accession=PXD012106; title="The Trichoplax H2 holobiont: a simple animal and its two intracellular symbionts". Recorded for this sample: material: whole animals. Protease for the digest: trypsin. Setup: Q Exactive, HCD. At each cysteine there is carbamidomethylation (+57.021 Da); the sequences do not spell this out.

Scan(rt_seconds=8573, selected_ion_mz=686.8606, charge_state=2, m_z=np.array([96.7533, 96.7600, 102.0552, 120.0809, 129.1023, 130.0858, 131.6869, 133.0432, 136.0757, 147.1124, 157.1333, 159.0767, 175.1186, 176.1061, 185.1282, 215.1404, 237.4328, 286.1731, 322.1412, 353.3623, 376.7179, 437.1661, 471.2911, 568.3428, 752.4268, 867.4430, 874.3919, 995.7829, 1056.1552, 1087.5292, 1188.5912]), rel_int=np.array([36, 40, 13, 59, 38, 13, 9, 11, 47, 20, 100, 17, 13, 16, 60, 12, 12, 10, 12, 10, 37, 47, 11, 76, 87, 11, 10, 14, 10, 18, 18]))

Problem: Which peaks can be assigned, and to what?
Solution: [(147.11, "y_1 +K"), (471.29, "y_4 +PQV"), (568.34, "y_5 +P"), (752.43, "y_7 +PS"), (376.72, "y_7²⁺"), (867.44, "y_8 +D"), (1087.53, "y_10 +GY"), (1188.59, "y_11 +T"), (185.13, "b_2 +AL"), (286.17, "b_3 +T"), (129.10, "y_1-H2O"), (130.09, "y_1-NH3"), (157.13, "a_2"), (159.08, "internal TG"), (215.14, "internal LT"), (322.14, "internal TGY"), (437.17, "internal TGYD"), (136.08, "imm(Y)")]

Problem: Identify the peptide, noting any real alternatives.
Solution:
  ALTGYDPSPPQVK (99%)

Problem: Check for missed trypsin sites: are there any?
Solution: Zero missed sites.

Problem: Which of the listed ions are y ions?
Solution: y1, y4, y5, y7, y8, y10 and y11.